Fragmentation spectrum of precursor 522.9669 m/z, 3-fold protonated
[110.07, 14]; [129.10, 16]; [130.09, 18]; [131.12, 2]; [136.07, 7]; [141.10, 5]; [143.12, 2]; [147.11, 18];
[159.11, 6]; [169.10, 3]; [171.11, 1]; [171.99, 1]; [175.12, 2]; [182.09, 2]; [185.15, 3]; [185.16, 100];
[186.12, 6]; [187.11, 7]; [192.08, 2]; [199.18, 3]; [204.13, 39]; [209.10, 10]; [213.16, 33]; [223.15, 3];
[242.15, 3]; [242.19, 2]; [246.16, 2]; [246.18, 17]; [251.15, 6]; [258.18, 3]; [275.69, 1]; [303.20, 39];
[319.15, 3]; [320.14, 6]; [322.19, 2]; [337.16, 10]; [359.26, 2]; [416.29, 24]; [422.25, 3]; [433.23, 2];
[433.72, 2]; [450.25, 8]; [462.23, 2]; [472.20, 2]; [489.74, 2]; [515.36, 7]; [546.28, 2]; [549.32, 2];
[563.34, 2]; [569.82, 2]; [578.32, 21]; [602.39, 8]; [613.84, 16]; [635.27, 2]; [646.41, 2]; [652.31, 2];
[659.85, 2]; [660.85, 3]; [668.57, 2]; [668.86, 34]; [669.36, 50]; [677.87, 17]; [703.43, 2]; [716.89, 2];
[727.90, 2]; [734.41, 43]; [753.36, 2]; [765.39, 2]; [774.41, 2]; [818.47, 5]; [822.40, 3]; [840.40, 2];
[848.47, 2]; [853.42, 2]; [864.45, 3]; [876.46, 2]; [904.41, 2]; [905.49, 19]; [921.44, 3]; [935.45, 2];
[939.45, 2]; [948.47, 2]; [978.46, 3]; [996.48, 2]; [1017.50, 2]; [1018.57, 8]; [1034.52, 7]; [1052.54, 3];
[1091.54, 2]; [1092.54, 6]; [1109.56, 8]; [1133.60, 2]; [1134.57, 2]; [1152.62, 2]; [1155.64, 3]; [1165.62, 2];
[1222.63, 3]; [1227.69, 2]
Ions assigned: no ion series assigned
Call: unidentified

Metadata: Biological source: Homo sapiens. Enzyme: trypsin. MS2 spectra: HCD, acquired on Q Exactive.